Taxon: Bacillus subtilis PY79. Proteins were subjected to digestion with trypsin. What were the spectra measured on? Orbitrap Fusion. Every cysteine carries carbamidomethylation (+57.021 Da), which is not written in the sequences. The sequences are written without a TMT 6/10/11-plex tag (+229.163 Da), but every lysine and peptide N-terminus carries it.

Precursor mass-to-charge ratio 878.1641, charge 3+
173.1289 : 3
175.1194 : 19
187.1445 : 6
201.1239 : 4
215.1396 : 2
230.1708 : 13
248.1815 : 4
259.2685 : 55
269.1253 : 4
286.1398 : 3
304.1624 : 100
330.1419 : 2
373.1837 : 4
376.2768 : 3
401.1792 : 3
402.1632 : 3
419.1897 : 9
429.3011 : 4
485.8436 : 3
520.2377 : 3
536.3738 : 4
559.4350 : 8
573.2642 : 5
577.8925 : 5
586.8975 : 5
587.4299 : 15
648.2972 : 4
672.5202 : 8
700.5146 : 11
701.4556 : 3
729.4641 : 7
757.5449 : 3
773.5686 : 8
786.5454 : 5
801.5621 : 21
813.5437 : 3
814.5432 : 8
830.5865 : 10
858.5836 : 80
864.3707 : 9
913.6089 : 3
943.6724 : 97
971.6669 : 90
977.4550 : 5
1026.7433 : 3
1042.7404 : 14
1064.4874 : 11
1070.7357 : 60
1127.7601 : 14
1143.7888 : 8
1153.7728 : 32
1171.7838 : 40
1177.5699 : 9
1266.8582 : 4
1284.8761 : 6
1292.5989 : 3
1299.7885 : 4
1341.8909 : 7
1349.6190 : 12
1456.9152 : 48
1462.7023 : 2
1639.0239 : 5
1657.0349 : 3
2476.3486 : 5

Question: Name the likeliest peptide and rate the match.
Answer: KLTGIVTLGDLSLSEQTNER, probability 0.90

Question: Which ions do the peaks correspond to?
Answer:
| m/z | ion |
|---|---|
| 173.13 | int VT-CO |
| 175.12 | y1+ |
| 187.14 | int LT-CO |
| 201.12 | int VT |
| 215.14 | int LT |
| 230.17 | tag ion |
| 286.14 | int LGD |
| 304.16 | y2+ |
| 401.18 | y3-NH3+ |
| 559.44 | a1+ |
| 587.43 | b1+ |
| 672.52 | a2+ |
| 700.51 | b2+ |
| 773.57 | a3+ |
| 801.56 | b3+ |
| 830.59 | a4+ |
| 858.58 | b4+ |
| 943.67 | a5+ |
| 971.67 | b5+ |
| 1042.74 | a6+ |
| 1070.74 | b6+ |
| 1143.79 | a7+ |
| 1153.77 | b7-H2O+ |
| 1171.78 | b7+ |
| 1266.86 | b8-H2O+ |
| 1284.88 | b8+ |
| 1341.89 | b9+ |
| 1456.92 | b10+ |
| 1639.02 | b12-H2O+ |
| 1657.03 | b12+ |

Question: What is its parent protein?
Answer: Uncharacterized protein YlbB (ylbB, O34682), residues 109 to 128.

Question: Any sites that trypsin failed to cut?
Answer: Yes, 1; the enzyme did not cut after K1.

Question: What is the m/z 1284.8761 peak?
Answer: For m/z 1284.8761, the assignment is b8+: the first 8 residues (KLTGIVTL), charge 1+.